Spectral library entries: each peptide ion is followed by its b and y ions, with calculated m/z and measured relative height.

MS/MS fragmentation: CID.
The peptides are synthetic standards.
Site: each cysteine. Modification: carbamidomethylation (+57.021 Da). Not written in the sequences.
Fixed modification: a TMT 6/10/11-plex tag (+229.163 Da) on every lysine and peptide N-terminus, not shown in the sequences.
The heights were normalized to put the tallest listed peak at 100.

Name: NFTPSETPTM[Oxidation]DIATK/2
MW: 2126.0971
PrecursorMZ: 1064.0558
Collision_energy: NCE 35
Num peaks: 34
344.213 9 b1
376.276 12 y1
477.323 19 y2
491.282 36 b2
512.781 1 y7 2+
548.361 37 y3
561.307 2 y8 2+
592.329 100 b3
611.831 5 y9 2+
661.445 87 y4
676.352 4 y10 2+
689.382 2 b4
719.868 8 y11 2+
768.395 7 y12 2+
776.414 13 b5
818.919 2 y13 2+
892.453 9 y14 2+
905.457 51 b6
923.507 7 y6
1006.504 53 b7
1024.555 62 y7
1103.557 2 b8
1121.607 35 y8
1204.605 16 b9
1222.655 26 y9
1351.698 5 y10
1438.730 4 y11
1466.667 22 b11
1535.782 58 y12
1579.751 8 b12
1636.830 9 y13
1650.788 7 b13
1751.836 3 b14
1783.899 6 y14

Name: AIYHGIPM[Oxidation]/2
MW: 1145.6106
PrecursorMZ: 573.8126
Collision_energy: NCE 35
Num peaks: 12
166.053 2 y1
263.106 61 y2
357.710 1 b4 2+
376.190 2 y3
386.221 6 b5 2+
414.291 2 b2
433.212 1 y4
442.763 13 b6 2+
491.290 3 b7 2+
714.414 6 b4
771.435 5 b5
884.519 100 b6

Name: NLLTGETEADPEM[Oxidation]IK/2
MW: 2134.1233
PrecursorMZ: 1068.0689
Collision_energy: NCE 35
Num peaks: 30
344.213 3 b1
376.276 12 y1
457.297 9 b2
489.360 2 y2
570.381 11 b3
636.395 3 y3
671.429 9 b4
728.450 3 b5
765.438 2 y4
783.382 2 y12 2+
839.924 2 y13 2+
857.493 9 b6
862.491 81 y5
896.466 2 y14 2+
958.541 7 b7
977.518 7 y6
1048.555 7 y7
1087.583 11 b8
1158.620 10 b9
1177.597 3 y8
1273.647 100 b10
1278.645 8 y9
1407.688 2 y10
1464.709 8 y11
1499.743 4 b12
1565.757 6 y12
1646.778 2 b13
1678.841 4 y13
1759.862 6 b14
1791.925 1 y14

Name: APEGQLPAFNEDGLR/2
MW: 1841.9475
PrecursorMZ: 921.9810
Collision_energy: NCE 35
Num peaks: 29
301.207 30 b1
345.224 60 y3
398.260 2 b2
460.251 10 y4
509.751 2 y9 2+
527.303 24 b3
566.293 1 y10 2+
584.324 5 b4
589.294 4 y5
630.323 1 y11 2+
658.833 3 y12 2+
703.337 12 y6
712.383 41 b5
771.881 17 y14 2+
825.467 71 b6
850.405 11 y7
993.557 11 b8
1018.495 100 y9
1131.579 24 y10
1140.625 11 b9
1254.668 6 b10
1259.638 4 y11
1316.659 35 y12
1383.711 14 b11
1445.702 2 y13
1498.738 77 b12
1542.755 100 y14
1555.759 2 b13
1668.843 12 b14

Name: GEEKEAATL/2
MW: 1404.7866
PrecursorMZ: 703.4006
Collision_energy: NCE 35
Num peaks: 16
233.150 1 y2
287.192 2 b1
416.234 11 b2
451.771 8 b4 2+
516.292 50 b5 2+
545.277 14 b3
551.811 60 b6 2+
587.329 86 b7 2+
637.853 100 b8 2+
861.524 14 y6
902.535 2 b4
990.567 10 y7
1031.577 3 b5
1102.615 4 b6
1119.609 4 y8
1173.652 3 b7

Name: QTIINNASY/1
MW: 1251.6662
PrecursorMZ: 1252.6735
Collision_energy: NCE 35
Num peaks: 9
358.229 6 b1
459.276 20 b2
572.361 49 b3
685.445 60 b4
799.488 42 b5
895.452 4 y8
913.530 73 b6
984.568 100 b7
1071.600 72 b8

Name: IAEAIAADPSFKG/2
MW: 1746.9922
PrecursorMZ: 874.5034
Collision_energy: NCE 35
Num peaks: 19
343.254 7 b1
414.291 6 b2
433.297 4 y2
543.334 19 b3
580.366 4 y3
614.371 29 b4
667.398 2 y4
727.455 32 b5
764.450 100 y5
798.492 28 b6
836.987 8 b12 2+
879.477 8 y6
950.514 13 y7
984.556 78 b8
1021.552 24 y8
1134.636 10 y9
1205.673 9 y10
1334.715 4 y11
1405.752 8 y12

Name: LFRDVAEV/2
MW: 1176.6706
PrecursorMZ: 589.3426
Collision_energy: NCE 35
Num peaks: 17
247.129 1 y2
343.254 23 b1
344.685 1 y6 2+
381.229 67 b4 2+
417.234 2 y4
430.763 8 b5 2+
466.282 25 b6 2+
490.323 6 b2
530.803 100 b7 2+
532.261 4 y5
646.424 2 b3
688.362 2 y6
761.451 5 b4
835.431 9 y7
860.519 3 b5
931.556 6 b6
1060.599 3 b7

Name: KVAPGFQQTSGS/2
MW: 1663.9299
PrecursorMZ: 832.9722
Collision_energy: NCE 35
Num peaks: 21
479.210 2 y5
529.842 9 b6 2+
587.428 25 b1
593.871 27 b7 2+
607.268 2 y6
657.900 99 b8 2+
686.497 66 b2
708.424 67 b9 2+
751.940 39 b10 2+
754.337 2 y7
757.534 100 b3
780.451 26 b11 2+
811.358 1 y8
854.586 1 b4
908.411 59 y9
911.608 6 b5
979.448 15 y10
1058.676 22 b6
1078.516 2 y11
1186.735 23 b7
1314.793 7 b8